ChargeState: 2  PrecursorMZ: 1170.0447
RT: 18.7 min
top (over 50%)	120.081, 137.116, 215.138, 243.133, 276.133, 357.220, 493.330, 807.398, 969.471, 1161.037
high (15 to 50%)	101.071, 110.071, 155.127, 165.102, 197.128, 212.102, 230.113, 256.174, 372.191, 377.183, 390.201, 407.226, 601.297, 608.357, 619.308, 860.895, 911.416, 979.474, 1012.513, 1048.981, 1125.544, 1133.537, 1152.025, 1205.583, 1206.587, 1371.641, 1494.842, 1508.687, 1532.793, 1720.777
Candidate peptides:
1) ELFQTPDHTEESTTDDK(+8)TTK(+8), 99%
Chemical formula: C85[13C]12H151N21[15N]4O41
Precursor mass error: -1.5 ppm
Bond coverage: 11 of 19
Protein: Proliferation marker protein Ki-67 (MKI67, P46013)
Protein positions: 2081-2100
Taxon: Homo sapiens
Stretches of unproven order: E1-L2, P6-H8, T9-E11, S12-D15
Marked peaks: 101.07 [imm(Q)], 110.07 [imm(H)], 120.08 [imm(F)], 137.12 [y1-18], 155.13 [y1], 212.10 [int. QT-18], 215.14 [a2], 230.11 [int. QT], 243.13 [b2], 256.17 [y2], 276.13 [int. FQ], 357.22 [y3], 372.19 [b3-18], 377.18 [int. FQT], 390.20 [b3], 493.33 [y4], 601.30 [b5-18], 608.36 [y5], 619.31 [b5], 807.40 [y7-17], 860.90 [y15(2+)], 911.42 [y16(2+)], 1012.51 [y9], 1048.98 [y18(2+)], 1161.04 [parent-18(2+)], 1371.64 [y12], 1720.78 [y15]

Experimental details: Organism of origin: Homo sapiens. SILAC-labelled 293T nuclear extract; pull-down with biotinylated H2A or H2AK119ub1 mononucleosomes on streptavidin beads; light and heavy eluates combined, in-gel digested; nano-LC-MS/MS on Easy nLC 1000 with Q Exactive. The sample: strain: HEK293T; material: nuclear extract pull-down; extract: mononucleosome pull-down, in-gel digest; bait: H2AK119ub1 mononucleosome and unmodified H2A mononucleosome mixed. The protease used was trypsin. Instrument: Q Exactive, HCD.